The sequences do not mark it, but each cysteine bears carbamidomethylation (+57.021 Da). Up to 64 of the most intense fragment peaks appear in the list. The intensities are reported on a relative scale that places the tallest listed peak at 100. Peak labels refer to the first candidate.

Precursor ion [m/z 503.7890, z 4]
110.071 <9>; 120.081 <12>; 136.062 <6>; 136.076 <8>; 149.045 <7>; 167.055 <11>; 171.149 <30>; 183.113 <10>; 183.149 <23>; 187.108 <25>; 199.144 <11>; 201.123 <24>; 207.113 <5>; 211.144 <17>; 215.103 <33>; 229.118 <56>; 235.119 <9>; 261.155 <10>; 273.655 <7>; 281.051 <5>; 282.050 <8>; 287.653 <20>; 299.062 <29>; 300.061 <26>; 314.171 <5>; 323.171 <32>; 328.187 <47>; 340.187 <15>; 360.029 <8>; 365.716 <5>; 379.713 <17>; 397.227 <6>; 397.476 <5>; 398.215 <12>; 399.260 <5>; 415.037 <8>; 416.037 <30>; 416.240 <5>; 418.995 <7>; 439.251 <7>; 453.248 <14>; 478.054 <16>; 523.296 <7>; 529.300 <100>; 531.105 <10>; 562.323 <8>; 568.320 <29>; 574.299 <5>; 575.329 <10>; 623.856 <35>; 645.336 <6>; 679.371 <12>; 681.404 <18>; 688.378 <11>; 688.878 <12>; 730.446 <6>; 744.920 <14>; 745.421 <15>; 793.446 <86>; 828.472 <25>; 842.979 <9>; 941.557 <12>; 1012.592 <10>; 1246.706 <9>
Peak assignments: y15+++ = 529.30, y15++ = 793.45, b2 = 229.12, b3 = 328.19, y12++ = 623.86, int(DV) = 215.10, int(VV-CO) = 171.15, y6 = 568.32, y2-NH3 = 187.11, y8 = 828.47, a2 = 201.12, int(PI-CO) = 183.15, y7 = 681.40, int(PI) = 211.14, y14++ isotope = 745.42, int(PIE) = 340.19, y14++ = 744.92, y13++ isotope = 688.88, y13-H2O++ = 679.37, y9 = 941.56, y4 = 398.22, immonium F = 120.08, int(VV) = 199.14, y13++ = 688.38, y3 = 261.16, y10 = 1012.59, y11++ = 575.33, y12 = 1246.71, y16++ = 842.98, immonium H = 110.07, int(PH) = 235.12, y16+++ = 562.32, int(PIEPHA) = 645.34, int(DVV) = 314.17, y12+++ = 416.24, int(PIEPH) = 574.30
Matches:
* IDVVPIEPHALFLGIHGGK	confident
PTMs: none
Calculated mass: 2011.1255 Da
Precursor error: +0.7 ppm
Backbone bonds with an ion: 14 of 18
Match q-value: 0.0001
Source protein: Interleukin-1 receptor antagonist protein (IL1RN, P18510)
Protein positions: 71-89
Measured neutral mass: 2011.127 Da

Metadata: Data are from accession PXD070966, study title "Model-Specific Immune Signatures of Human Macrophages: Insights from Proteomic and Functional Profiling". Biological source: Homo sapiens. Sample details: material: PBMC-derived macrophages; treatment: untreated; time: 48 h; medium: RPMI-1640 with 5% human serum and M-CSF. The enzyme used for digestion was trypsin. The instrument in this experiment was Orbitrap Exploris 480; ions were fragmented by HCD.